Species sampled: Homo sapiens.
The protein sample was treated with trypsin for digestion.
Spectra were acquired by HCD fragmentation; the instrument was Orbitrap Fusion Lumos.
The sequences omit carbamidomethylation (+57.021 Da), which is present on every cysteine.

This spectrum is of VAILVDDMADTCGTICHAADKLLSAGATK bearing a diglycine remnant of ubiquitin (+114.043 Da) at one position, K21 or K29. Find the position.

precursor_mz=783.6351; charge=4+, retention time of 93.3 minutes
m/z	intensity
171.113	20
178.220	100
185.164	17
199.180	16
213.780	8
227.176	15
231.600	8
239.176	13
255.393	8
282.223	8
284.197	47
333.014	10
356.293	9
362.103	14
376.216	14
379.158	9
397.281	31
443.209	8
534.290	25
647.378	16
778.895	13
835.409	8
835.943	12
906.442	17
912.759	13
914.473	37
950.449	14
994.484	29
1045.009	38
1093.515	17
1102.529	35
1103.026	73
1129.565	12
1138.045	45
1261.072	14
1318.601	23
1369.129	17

There is a fit between y4 at 376.216, y6 at 534.290 and y7 at 647.378 and K21, and none between y4 at 376.216, y6 at 534.290 and y7 at 647.378 and K29. The modification is assigned to K21: VAILVDDMADTCGTICHAADK(gg)LLSAGATK.

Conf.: 0.99
Ion assignments: 376.216 -> y4, 534.290 -> y6, 647.378 -> y7, 778.895 -> y14^2+, 914.473 -> y17^2+, 994.484 -> y18^2+, 1045.009 -> y19^2+, 1102.529 -> y20^2+, 1138.045 -> y21^2+, 1261.072 -> y23^2+, 1318.601 -> y24^2+, 171.113 -> b2, 284.197 -> b3, 397.281 -> b4, 1093.515 -> y20-H2O^2+, 199.180 -> internal IL-CO, 227.176 -> internal IL, 362.103 -> internal DDM, 1103.026 -> y20^2+ isotope